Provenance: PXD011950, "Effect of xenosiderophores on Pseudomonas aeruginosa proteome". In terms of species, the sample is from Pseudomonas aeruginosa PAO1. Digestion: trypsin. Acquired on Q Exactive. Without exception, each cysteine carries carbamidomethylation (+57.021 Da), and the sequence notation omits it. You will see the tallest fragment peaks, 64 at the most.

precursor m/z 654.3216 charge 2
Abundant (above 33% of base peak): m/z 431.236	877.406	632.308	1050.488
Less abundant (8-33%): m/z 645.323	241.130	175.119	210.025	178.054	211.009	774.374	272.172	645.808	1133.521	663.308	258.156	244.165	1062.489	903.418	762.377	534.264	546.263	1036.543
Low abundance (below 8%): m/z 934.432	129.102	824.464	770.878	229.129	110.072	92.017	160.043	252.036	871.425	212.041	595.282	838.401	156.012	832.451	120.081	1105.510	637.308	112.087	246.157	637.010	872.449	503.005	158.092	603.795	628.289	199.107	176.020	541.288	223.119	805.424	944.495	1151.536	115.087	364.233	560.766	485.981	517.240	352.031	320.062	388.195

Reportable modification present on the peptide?
Negative.

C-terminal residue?
Arginine, i.e. R.

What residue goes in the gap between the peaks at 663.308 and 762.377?
Spacing 99.069 -> valine (V), residue mass 99.068.

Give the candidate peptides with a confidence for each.
TRFEEVDGQAR
ID confidence: 99%

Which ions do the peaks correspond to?
R-NH3 immonium = 112.09; F immonium = 120.08; y1-NH3 = 158.09; y1 = 175.12; y2-NH3 = 229.13; b2-NH3 = 241.13; y2 = 246.16; b2 = 258.16; b3-NH3 = 388.20; y4 = 431.24; b4-NH3 = 517.24; b4 = 534.26; y5 = 546.26; y10-NH3^2+ = 595.28; y10^2+ = 603.80; y6 = 645.32; precursor-NH3^2+ = 645.81; b5 = 663.31; b6 = 762.38; y7 = 774.37; b7 = 877.41; y8 = 903.42; b8 = 934.43; y9 = 1050.49; b9 = 1062.49; b10 = 1133.52

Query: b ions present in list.
b2, b4, b5, b6, b7, b8, b9 and b10.

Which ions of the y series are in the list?
y1, y2, y4, y5, y6, y7, y8, y9 and y10.

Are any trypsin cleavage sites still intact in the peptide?
1, namely after R2.

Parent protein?
Probable non-ribosomal peptide synthetase (PA2402, Q9I179), residues 2639 to 2649.